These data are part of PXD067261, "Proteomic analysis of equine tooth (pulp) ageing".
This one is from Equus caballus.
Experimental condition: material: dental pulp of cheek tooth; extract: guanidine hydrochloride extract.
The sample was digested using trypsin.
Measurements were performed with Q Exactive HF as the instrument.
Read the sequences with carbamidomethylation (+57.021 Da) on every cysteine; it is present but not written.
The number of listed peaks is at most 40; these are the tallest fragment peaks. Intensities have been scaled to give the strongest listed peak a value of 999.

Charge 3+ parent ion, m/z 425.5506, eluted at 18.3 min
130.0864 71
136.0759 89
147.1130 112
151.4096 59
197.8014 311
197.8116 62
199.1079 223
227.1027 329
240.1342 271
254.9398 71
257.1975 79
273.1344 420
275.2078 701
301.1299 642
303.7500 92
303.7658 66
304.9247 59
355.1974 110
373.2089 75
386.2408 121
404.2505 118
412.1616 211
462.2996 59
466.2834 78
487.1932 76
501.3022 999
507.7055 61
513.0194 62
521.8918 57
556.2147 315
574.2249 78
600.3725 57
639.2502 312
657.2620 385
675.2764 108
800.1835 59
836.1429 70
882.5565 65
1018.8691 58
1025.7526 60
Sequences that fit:
* HYEGSTVPEKK (99%)
Modifications: none | Theoretical neutral mass: 1273.6303 Da | Precursor error: -0.2 ppm | Intensity explained: 72% | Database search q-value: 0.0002 | Measured neutral mass: 1273.630 Da | Order taken from the database: H1-Y2, E3-G4
Peak annotations: 501.30: y4 | 275.21: y2 | 301.13: b2 | 273.13: a2 | 657.26: b6-H2O | 227.10: int. PE | 556.21: b5-H2O | 199.11: int. PE-CO | 412.16: b3-H2O | 386.24: y3-H2O | 404.25: y3 | 147.11: y1 | 355.20: int. PEK | 675.28: b6 | 136.08: imm(Y) | 257.20: y2-H2O | 574.22: b5 | 487.19: b4 | 130.09: y1-NH3 | 600.37: y5